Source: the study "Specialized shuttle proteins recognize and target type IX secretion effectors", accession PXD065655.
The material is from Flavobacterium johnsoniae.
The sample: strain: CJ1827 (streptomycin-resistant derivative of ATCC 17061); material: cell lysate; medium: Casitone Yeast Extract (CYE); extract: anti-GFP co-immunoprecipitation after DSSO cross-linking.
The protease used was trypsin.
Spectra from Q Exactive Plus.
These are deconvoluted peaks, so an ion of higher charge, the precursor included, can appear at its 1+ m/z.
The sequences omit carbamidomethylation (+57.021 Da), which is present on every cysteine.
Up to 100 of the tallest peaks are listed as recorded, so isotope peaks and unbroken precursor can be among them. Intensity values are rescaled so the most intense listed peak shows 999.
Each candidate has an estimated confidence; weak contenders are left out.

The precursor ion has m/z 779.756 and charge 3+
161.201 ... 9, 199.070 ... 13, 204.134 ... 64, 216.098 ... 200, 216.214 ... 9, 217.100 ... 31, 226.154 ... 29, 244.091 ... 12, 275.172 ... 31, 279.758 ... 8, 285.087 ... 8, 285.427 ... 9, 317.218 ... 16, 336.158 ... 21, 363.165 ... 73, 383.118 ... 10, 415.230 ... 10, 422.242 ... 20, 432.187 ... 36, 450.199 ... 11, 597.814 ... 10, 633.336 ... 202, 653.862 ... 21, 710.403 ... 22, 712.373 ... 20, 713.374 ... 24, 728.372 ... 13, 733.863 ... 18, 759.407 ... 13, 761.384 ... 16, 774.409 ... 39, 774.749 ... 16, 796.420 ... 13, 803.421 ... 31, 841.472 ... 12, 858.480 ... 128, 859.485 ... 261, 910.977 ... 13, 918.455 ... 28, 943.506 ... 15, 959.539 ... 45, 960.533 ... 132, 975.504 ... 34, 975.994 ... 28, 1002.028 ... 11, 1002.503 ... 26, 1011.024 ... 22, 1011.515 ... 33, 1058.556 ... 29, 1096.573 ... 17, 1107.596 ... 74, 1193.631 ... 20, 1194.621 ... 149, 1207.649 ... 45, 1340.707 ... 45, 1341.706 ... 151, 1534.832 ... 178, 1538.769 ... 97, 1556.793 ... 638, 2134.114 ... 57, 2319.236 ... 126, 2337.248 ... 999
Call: QRPREEVALQVIN(+0.98)GATGEALGK (fairly high)
Modifications: deamidation on N13
Elemental formula: C99H169N31O34
Cleavages seen: 8 of 21
From protein: Endothelin-converting enzyme/putative endopeptidase (SAMN05444388_108136, A0A1M5RHI3)
Residues: 358-379
Taxon: Flavobacterium johnsoniae
Measured neutral mass: 2336.246 Da
Residues whose order the peaks leave open: Q1-Q10, G14-G17, G21-K22
Fragment assignments: 204.13 y2 | 317.22 y3 | 653.86 b11++ | 710.40 b12++ | 713.37 y15-NH3++ | 759.41 b13-NH3++ | 803.42 y9 | 910.98 b17++ | 918.46 y10 | 975.50 b18++ | 1002.03 b19-H2O++ | 1002.50 b19-NH3++ | 1011.02 b19++ | 1058.56 b20-H2O++ | 1096.57 y21-NH3++ | 1207.65 b10 | 1534.83 b13 | 2134.11 b20 | 2337.25 precursor